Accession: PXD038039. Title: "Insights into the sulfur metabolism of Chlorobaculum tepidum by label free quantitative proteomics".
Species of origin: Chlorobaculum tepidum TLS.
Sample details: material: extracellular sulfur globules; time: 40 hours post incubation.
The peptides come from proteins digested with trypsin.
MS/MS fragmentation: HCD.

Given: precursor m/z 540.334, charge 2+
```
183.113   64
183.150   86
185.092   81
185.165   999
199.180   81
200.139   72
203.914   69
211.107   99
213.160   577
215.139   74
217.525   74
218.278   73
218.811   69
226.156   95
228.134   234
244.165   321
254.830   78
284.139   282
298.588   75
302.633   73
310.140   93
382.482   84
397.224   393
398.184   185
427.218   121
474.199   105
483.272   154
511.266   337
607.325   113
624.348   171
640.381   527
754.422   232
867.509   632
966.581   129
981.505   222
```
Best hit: IVINPWLPK
How sure: near certain
Modified residues: none | Molecular formula: C54H86N12O11 | Calculated mass: 1078.6539 Da | Matched intensity: 71%
Ions assigned:
```
183.113   64 [n/a]
183.150   86 [n/a]
185.092   81 [n/a]
185.165   999 [a2]
199.180   81 [n/a]
200.139   72 [internal IN-CO]
203.914   69 [n/a]
211.107   99 [n/a]
213.160   577 [b2]
215.139   74 [n/a]
217.525   74 [n/a]
218.278   73 [n/a]
218.811   69 [n/a]
226.156   95 [y2-H2O]
228.134   234 [internal IN]
244.165   321 [y2]
254.830   78 [n/a]
284.139   282 [internal PW]
298.588   75 [n/a]
302.633   73 [n/a]
310.140   93 [n/a]
382.482   84 [n/a]
397.224   393 [internal PWL]
398.184   185 [internal NPW]
427.218   121 [n/a]
474.199   105 [n/a]
483.272   154 [n/a]
511.266   337 [internal INPW]
607.325   113 [n/a]
624.348   171 [n/a]
640.381   527 [y5]
754.422   232 [y6]
867.509   632 [y7]
966.581   129 [y8]
981.505   222 [n/a]
```